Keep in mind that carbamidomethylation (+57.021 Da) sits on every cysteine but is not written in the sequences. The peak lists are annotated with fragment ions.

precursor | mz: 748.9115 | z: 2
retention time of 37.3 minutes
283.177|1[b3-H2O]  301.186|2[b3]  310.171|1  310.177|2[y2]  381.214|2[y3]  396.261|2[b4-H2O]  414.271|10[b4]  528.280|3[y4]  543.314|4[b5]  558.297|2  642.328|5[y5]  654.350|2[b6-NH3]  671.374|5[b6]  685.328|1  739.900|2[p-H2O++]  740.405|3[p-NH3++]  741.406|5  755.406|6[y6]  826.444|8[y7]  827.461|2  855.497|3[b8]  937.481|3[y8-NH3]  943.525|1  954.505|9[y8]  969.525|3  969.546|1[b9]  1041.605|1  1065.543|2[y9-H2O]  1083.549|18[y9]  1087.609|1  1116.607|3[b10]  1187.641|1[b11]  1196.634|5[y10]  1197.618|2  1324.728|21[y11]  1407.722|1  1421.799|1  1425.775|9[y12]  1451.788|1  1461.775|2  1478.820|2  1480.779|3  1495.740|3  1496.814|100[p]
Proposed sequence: ATKIEQALNFAYK (99%)
Modifications: none
Elemental formula: C69H109N17O20
Precursor mass error: +3.3 ppm
Intensity explained: 88%
Bonds covered: 11 of 12
Order not shown by the fragments: Y12-K13

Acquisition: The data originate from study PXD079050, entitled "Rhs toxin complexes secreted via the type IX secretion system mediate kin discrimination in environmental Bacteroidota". The origin of the sample is Chryseobacterium nematophagum. Sample details: material: culture supernatant (secreted proteins); genotype: wild type; time: overnight culture; extract: TCA precipitation. Digestion enzyme: trypsin. Recorded on timsTOF HT.